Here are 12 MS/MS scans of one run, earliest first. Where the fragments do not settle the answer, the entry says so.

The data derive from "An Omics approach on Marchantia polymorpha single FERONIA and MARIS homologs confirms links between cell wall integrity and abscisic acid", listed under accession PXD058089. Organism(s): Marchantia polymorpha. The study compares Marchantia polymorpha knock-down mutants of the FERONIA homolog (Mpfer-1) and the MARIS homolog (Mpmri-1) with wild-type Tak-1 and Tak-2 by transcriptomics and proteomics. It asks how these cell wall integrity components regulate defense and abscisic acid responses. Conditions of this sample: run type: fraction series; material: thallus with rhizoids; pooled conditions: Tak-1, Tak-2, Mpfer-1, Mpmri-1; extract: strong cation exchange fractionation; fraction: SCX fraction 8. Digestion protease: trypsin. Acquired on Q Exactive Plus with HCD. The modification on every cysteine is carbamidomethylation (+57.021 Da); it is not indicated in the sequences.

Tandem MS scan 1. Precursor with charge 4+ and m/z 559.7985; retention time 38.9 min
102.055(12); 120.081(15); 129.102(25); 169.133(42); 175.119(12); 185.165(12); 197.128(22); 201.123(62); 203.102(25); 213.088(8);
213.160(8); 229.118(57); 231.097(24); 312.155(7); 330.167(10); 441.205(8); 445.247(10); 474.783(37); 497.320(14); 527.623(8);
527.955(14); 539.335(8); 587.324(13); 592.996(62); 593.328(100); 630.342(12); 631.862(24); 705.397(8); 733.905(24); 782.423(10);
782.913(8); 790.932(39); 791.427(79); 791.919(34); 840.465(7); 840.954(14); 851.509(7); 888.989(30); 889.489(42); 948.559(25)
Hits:
#1 VETEPVNGFGEKPPEKPKPR selected as M+1 | uncertain, 60%
#2 VETEPVN[+0.9840]GFGEKPPEKPKPR | uncertain, 40%
Annotation for the first candidate:
102.055(12) (imm(E)); 120.081(15) (imm(F)); 129.102(25) (?); 169.133(42) (int. PV-28); 175.119(12) (y1); 185.165(12) (?); 197.128(22) (int. PV); 201.123(62) (a2); 203.102(25) (int. ET-28); 213.088(8) (int. ET-18);
213.160(8) (?); 229.118(57) (b2); 231.097(24) (int. ET); 312.155(7) (b3-18); 330.167(10) (b3); 441.205(8) (?); 445.247(10) (?); 474.783(37) (y8^2+); 497.320(14) (y4); 527.623(8) (y14^3+);
527.955(14) (y14^3+ M+1); 539.335(8) (?); 587.324(13) (?); 592.996(62) (y16^3+); 593.328(100) (y16^3+ M+1); 630.342(12) (?); 631.862(24) (y11^2+); 705.397(8) (y12^2+); 733.905(24) (y13^2+); 782.423(10) (y14-17^2+);
782.913(8) (?); 790.932(39) (y14^2+); 791.427(79) (y14^2+ M+1); 791.919(34) (?); 840.465(7) (y15^2+); 840.954(14) (?); 851.509(7) (y7); 888.989(30) (y16^2+); 889.489(42) (y16^2+ M+1); 948.559(25) (y8)

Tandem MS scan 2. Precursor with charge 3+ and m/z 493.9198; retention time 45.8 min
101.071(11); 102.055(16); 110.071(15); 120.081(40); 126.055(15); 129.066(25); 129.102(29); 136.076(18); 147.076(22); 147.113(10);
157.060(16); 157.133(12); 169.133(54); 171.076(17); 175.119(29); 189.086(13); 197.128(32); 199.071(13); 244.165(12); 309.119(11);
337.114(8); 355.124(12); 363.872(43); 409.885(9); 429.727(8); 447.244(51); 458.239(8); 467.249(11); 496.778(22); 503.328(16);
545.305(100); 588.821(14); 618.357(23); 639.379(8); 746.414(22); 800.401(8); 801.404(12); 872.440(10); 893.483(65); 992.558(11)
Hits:
#1 ESSSPVFQDSLKR | secure, 99%
Precursor mass error: +0.7 ppm | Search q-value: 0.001
Annotation:
101.071(11) (imm(Q)); 102.055(16) (a1); 110.071(15) (?); 120.081(40) (imm(F)); 126.055(15) (?); 129.066(25) (?); 129.102(29) (?); 136.076(18) (?); 147.076(22) (?); 147.113(10) (?);
157.060(16) (?); 157.133(12) (?); 169.133(54) (int. PV-28); 171.076(17) (?); 175.119(29) (y1); 189.086(13) (a2); 197.128(32) (int. PV); 199.071(13) (b2-18); 244.165(12) (?); 309.119(11) (?);
337.114(8) (?); 355.124(12) (?); 363.872(43) (?); 409.885(9) (?); 429.727(8) (?); 447.244(51) (y7^2+); 458.239(8) (?); 467.249(11) (?); 496.778(22) (y8^2+); 503.328(16) (y4);
545.305(100) (y9^2+); 588.821(14) (y10^2+); 618.357(23) (y5); 639.379(8) (?); 746.414(22) (y6); 800.401(8) (?); 801.404(12) (?); 872.440(10) (?); 893.483(65) (y7); 992.558(11) (y8)

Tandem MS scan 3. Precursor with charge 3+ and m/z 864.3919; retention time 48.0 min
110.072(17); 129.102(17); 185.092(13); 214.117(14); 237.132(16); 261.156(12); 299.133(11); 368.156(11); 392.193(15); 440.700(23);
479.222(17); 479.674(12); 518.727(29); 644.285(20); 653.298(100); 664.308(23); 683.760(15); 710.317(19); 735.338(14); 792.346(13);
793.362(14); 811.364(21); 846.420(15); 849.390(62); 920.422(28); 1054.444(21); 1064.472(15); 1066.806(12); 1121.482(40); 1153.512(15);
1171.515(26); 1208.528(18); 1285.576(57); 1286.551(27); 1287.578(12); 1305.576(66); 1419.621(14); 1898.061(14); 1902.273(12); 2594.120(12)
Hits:
#1 HVEWTGTSSSVNPSGGSAGGAGQSMNK selected as M+1 | secure, 99%
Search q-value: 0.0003
Annotation:
110.072(17) (imm(H)); 129.102(17) (y1-18); 185.092(13) (int. PS); 214.117(14) (int. VN); 237.132(16) (b2); 261.156(12) (y2); 299.133(11) (int. NPS); 368.156(11) (?); 392.193(15) (y3); 440.700(23) (b8-18^2+);
479.222(17) (y4); 479.674(12) (?); 518.727(29) (?); 644.285(20) (y15-18^2+); 653.298(100) (b5); 664.308(23) (y6); 683.760(15) (?); 710.317(19) (b6); 735.338(14) (y7); 792.346(13) (b16^2+);
793.362(14) (b7-18); 811.364(21) (b7); 846.420(15) (?); 849.390(62) (y9); 920.422(28) (y10); 1054.444(21) (b10-18); 1064.472(15) (y12); 1066.806(12) (?); 1121.482(40) (y13); 1153.512(15) (b11-18);
1171.515(26) (b11); 1208.528(18) (y14); 1285.576(57) (b12); 1286.551(27) (?); 1287.578(12) (y15-18); 1305.576(66) (y15); 1419.621(14) (y16); 1898.061(14) (?); 1902.273(12) (?); 2594.120(12) (?)

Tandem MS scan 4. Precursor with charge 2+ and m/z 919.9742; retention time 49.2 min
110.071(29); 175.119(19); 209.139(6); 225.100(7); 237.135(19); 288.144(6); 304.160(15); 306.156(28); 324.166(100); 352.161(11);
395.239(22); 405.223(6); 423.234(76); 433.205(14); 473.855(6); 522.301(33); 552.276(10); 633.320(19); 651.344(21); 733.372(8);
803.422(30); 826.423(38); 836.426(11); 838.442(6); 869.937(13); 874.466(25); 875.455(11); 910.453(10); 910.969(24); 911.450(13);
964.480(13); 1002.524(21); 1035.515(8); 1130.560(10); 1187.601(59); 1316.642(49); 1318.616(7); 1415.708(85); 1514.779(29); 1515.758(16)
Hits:
#1 VSHVVEGQQAGLSIEER selected as M+1 | secure, 99%
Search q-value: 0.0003
Annotation:
110.071(29) (imm(H)); 175.119(19) (y1); 209.139(6) (int. HV-28); 225.100(7) (int. SH); 237.135(19) (int. HV); 288.144(6) (?); 304.160(15) (y2); 306.156(28) (b3-18); 324.166(100) (b3); 352.161(11) (?);
395.239(22) (a4); 405.223(6) (b4-18); 423.234(76) (b4); 433.205(14) (y3); 473.855(6) (?); 522.301(33) (b5); 552.276(10) (?); 633.320(19) (y5); 651.344(21) (b6); 733.372(8) (?);
803.422(30) (y7); 826.423(38) (y15^2+); 836.426(11) (b8); 838.442(6) (?); 869.937(13) (y16^2+); 874.466(25) (y8); 875.455(11) (?); 910.453(10) (?); 910.969(24) (prec-17^2+); 911.450(13) (?);
964.480(13) (b9); 1002.524(21) (y9); 1035.515(8) (b10); 1130.560(10) (?); 1187.601(59) (y11); 1316.642(49) (y12); 1318.616(7) (?); 1415.708(85) (y13); 1514.779(29) (y14); 1515.758(16) (?)

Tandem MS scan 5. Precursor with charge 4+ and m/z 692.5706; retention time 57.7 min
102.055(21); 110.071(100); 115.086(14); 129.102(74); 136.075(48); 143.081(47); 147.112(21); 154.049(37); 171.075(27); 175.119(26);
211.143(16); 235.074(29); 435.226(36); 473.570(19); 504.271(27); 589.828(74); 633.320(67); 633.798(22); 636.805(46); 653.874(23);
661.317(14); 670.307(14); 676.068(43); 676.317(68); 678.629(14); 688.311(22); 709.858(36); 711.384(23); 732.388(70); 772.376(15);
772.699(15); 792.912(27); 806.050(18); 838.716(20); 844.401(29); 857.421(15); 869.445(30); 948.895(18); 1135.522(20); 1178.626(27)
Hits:
#1 SM[+15.9949]DTKDDENEYDKPIVHVESIER selected as M+2 | secure, 98%
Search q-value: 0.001
Annotation:
102.055(21) (imm(E)); 110.071(100) (imm(H)); 115.086(14) (?); 129.102(74) (?); 136.075(48) (imm(Y)); 143.081(47) (?); 147.112(21) (?); 154.049(37) (?); 171.075(27) (b2-64); 175.119(26) (y1);
211.143(16) (int. PI); 235.074(29) (b2); 435.226(36) (y7^2+); 473.570(19) (?); 504.271(27) (y4); 589.828(74) (y10^2+); 633.320(67) (y5); 633.798(22) (?); 636.805(46) (?); 653.874(23) (y11^2+);
661.317(14) (?); 670.307(14) (y22^4+); 676.068(43) (prec-64^4+); 676.317(68) (prec-64^4+ M+1); 678.629(14) (b17^3+); 688.311(22) (?); 709.858(36) (?); 711.384(23) (y12^2+); 732.388(70) (y6); 772.376(15) (y19^3+);
772.699(15) (?); 792.912(27) (y13^2+); 806.050(18) (y20^3+); 838.716(20) (?); 844.401(29) (y21^3+); 857.421(15) (?); 869.445(30) (y7); 948.895(18) (b16^2+); 1135.522(20) (?); 1178.626(27) (?)

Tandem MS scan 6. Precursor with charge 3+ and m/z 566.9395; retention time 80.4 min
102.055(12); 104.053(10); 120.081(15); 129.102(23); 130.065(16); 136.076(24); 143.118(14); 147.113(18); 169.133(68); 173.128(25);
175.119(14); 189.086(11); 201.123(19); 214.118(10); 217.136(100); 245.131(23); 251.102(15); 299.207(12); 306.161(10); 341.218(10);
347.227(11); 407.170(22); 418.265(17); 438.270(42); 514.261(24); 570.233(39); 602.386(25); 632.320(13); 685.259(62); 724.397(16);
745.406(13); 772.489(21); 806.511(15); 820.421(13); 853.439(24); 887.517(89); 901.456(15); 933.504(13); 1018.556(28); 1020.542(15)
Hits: none found

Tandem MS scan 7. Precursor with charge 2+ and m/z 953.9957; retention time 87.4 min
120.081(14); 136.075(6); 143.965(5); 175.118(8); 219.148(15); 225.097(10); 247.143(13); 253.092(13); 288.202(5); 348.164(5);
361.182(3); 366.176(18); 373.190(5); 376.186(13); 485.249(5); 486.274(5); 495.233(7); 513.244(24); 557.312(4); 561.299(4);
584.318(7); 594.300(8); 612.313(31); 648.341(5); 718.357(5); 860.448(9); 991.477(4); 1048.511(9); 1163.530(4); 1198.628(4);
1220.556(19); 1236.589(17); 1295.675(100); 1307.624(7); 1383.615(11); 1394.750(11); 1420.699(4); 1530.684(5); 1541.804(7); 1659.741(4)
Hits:
#1 IMAGLLAPDQGEVYIMGK selected as M+1 | favoured, 75%
Annotation:
120.081(14) (?); 136.075(6) (imm(Y)); 143.965(5) (?); 175.118(8) (?); 219.148(15) (?); 225.097(10) (?); 247.143(13) (?); 253.092(13) (?); 288.202(5) (?); 348.164(5) (?);
361.182(3) (?); 366.176(18) (?); 373.190(5) (b4); 376.186(13) (?); 485.249(5) (?); 486.274(5) (b5); 495.233(7) (?); 513.244(24) (?); 557.312(4) (?); 561.299(4) (?);
584.318(7) (?); 594.300(8) (y5-17); 612.313(31) (?); 648.341(5) (?); 718.357(5) (?); 860.448(9) (?); 991.477(4) (?); 1048.511(9) (?); 1163.530(4) (?); 1198.628(4) (?);
1220.556(19) (?); 1236.589(17) (y11); 1295.675(100) (b13); 1307.624(7) (y12); 1383.615(11) (?); 1394.750(11) (?); 1420.699(4) (y13); 1530.684(5) (?); 1541.804(7) (?); 1659.741(4) (?)

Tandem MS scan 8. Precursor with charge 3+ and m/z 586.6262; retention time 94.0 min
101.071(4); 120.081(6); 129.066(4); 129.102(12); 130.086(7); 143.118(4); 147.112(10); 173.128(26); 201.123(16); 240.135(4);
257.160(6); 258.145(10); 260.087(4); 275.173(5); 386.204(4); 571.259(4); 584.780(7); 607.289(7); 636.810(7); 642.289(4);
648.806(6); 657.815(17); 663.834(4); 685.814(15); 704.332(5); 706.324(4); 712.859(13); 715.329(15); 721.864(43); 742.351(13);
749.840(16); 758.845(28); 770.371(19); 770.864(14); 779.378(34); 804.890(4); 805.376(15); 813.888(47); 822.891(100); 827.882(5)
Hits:
#1 LSDGLLEFQSLLEQK with a calcium ion in place of two protons (+37.947 Da) (unlocalised) | uncertain, 40%
Annotation:
101.071(4) (imm(Q)); 120.081(6) (imm(F)); 129.066(4) (?); 129.102(12) (y1-18); 130.086(7) (y1-17); 143.118(4) (?); 147.112(10) (y1); 173.128(26) (a2); 201.123(16) (b2); 240.135(4) (?);
257.160(6) (y2-18); 258.145(10) (y2-17); 260.087(4) (int. SDG); 275.173(5) (y2); 386.204(4) (y3-18); 571.259(4) (y9-18^2+); 584.780(7) (?); 607.289(7) (?); 636.810(7) (y10^2+); 642.289(4) (?);
648.806(6) (?); 657.815(17) (?); 663.834(4) (?); 685.814(15) (?); 704.332(5) (?); 706.324(4) (?); 712.859(13) (y12-18^2+); 715.329(15) (?); 721.864(43) (y12^2+); 742.351(13) (?);
749.840(16) (?); 758.845(28) (?); 770.371(19) (y13-18^2+); 770.864(14) (y13-17^2+); 779.378(34) (y13^2+); 804.890(4) (?); 805.376(15) (?); 813.888(47) (y14-18^2+); 822.891(100) (y14^2+); 827.882(5) (?)

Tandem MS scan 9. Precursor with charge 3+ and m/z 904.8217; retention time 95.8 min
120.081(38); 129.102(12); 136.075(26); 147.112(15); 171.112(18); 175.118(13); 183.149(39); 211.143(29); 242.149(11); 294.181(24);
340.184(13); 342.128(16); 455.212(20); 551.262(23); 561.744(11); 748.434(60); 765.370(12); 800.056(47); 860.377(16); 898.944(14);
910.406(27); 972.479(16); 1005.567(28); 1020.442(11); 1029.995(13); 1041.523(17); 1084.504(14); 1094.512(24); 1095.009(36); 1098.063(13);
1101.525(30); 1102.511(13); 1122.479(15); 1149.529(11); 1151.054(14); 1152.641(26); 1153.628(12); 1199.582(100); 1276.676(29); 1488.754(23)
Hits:
#1 SSYPVSGEVAATPITVFTGVPTIYVR selected as M+1 | uncertain, 60%
Annotation:
120.081(38) (imm(F)); 129.102(12) (?); 136.075(26) (imm(Y)); 147.112(15) (?); 171.112(18) (?); 175.118(13) (y1); 183.149(39) (?); 211.143(29) (?); 242.149(11) (int. VAA); 294.181(24) (?);
340.184(13) (?); 342.128(16) (?); 455.212(20) (?); 551.262(23) (?); 561.744(11) (?); 748.434(60) (y6); 765.370(12) (?); 800.056(47) (?); 860.377(16) (?); 898.944(14) (?);
910.406(27) (?); 972.479(16) (?); 1005.567(28) (y9); 1020.442(11) (?); 1029.995(13) (?); 1041.523(17) (?); 1084.504(14) (?); 1094.512(24) (?); 1095.009(36) (?); 1098.063(13) (?);
1101.525(30) (?); 1102.511(13) (?); 1122.479(15) (?); 1149.529(11) (b12); 1151.054(14) (?); 1152.641(26) (y10); 1153.628(12) (?); 1199.582(100) (?); 1276.676(29) (?); 1488.754(23) (?)

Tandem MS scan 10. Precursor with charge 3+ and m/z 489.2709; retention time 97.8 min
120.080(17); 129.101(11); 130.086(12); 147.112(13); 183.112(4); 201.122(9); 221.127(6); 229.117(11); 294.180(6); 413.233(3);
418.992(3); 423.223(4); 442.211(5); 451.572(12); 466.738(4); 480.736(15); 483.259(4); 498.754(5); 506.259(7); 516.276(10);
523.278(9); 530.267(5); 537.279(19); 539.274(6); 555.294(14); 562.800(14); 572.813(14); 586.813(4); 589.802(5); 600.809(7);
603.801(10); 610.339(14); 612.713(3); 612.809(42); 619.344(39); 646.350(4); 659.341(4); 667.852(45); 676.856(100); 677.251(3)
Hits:
#1 IDLIALPLGEVFK with a calcium ion in place of two protons (+37.947 Da); the site is not settled | favoured, 65%
Annotation:
120.080(17) (imm(F)); 129.101(11) (y1-18); 130.086(12) (y1-17); 147.112(13) (y1); 183.112(4) (?); 201.122(9) (a2); 221.127(6) (?); 229.117(11) (b2); 294.180(6) (y2); 413.233(3) (y11^3+);
418.992(3) (?); 423.223(4) (?); 442.211(5) (?); 451.572(12) (y12^3+); 466.738(4) (?); 480.736(15) (?); 483.259(4) (?); 498.754(5) (?); 506.259(7) (y9^2+); 516.276(10) (?);
523.278(9) (?); 530.267(5) (?); 537.279(19) (?); 539.274(6) (?); 555.294(14) (?); 562.800(14) (y10^2+); 572.813(14) (?); 586.813(4) (?); 589.802(5) (?); 600.809(7) (?);
603.801(10) (?); 610.339(14) (y11-18^2+); 612.713(3) (?); 612.809(42) (?); 619.344(39) (y11^2+); 646.350(4) (?); 659.341(4) (?); 667.852(45) (y12-18^2+); 676.856(100) (y12^2+); 677.251(3) (?)

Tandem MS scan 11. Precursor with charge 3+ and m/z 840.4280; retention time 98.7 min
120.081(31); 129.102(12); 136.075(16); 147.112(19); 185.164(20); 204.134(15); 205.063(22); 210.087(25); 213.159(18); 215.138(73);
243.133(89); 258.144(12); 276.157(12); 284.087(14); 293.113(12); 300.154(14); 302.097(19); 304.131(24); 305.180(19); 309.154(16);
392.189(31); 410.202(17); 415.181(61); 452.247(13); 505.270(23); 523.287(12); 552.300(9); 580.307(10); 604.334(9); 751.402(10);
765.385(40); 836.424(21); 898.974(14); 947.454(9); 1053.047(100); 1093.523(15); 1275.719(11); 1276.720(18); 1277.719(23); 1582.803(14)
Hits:
#1 VLYEVFPMSFLVEQAGGQAFTGK selected as M+1 | secure, 99%
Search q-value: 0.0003
Annotation:
120.081(31) (imm(F)); 129.102(12) (y1-18); 136.075(16) (imm(Y)); 147.112(19) (y1); 185.164(20) (a2); 204.134(15) (y2); 205.063(22) (?); 210.087(25) (?); 213.159(18) (b2); 215.138(73) (?);
243.133(89) (?); 258.144(12) (?); 276.157(12) (?); 284.087(14) (?); 293.113(12) (?); 300.154(14) (?); 302.097(19) (?); 304.131(24) (?); 305.180(19) (y3); 309.154(16) (?);
392.189(31) (?); 410.202(17) (y9-17^2+); 415.181(61) (?); 452.247(13) (y4); 505.270(23) (b4); 523.287(12) (y5); 552.300(9) (?); 580.307(10) (?); 604.334(9) (b5); 751.402(10) (b6);
765.385(40) (y8); 836.424(21) (y9); 898.974(14) (?); 947.454(9) (y10-17); 1053.047(100) (?); 1093.523(15) (y11); 1275.719(11) (?); 1276.720(18) (?); 1277.719(23) (?); 1582.803(14) (?)

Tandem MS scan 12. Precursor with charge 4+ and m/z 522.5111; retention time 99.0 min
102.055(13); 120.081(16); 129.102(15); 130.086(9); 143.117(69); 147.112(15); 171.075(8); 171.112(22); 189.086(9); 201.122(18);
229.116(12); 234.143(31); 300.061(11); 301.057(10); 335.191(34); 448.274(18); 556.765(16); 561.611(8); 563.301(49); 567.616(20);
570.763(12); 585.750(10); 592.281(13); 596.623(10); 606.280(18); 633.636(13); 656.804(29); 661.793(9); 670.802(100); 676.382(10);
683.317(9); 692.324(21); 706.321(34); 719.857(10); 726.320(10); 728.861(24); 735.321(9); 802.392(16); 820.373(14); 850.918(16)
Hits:
#1 AVESPFSLSAIAEALDITSK with a calcium ion in place of two protons (+37.947 Da) (unlocalised) | probable, 90%
Annotation:
102.055(13) (imm(E)); 120.081(16) (imm(F)); 129.102(15) (y1-18); 130.086(9) (y1-17); 143.117(69) (a2); 147.112(15) (y1); 171.075(8) (int. TS-18); 171.112(22) (b2); 189.086(9) (int. TS); 201.122(18) (int. SL);
229.116(12) (int. VE); 234.143(31) (y2); 300.061(11) (?); 301.057(10) (?); 335.191(34) (y3); 448.274(18) (y4); 556.765(16) (?); 561.611(8) (?); 563.301(49) (y5); 567.616(20) (?);
570.763(12) (?); 585.750(10) (?); 592.281(13) (?); 596.623(10) (?); 606.280(18) (?); 633.636(13) (?); 656.804(29) (?); 661.793(9) (?); 670.802(100) (?); 676.382(10) (y6);
683.317(9) (?); 692.324(21) (?); 706.321(34) (?); 719.857(10) (y14-18^2+); 726.320(10) (?); 728.861(24) (y14^2+); 735.321(9) (?); 802.392(16) (y15^2+); 820.373(14) (?); 850.918(16) (y16^2+)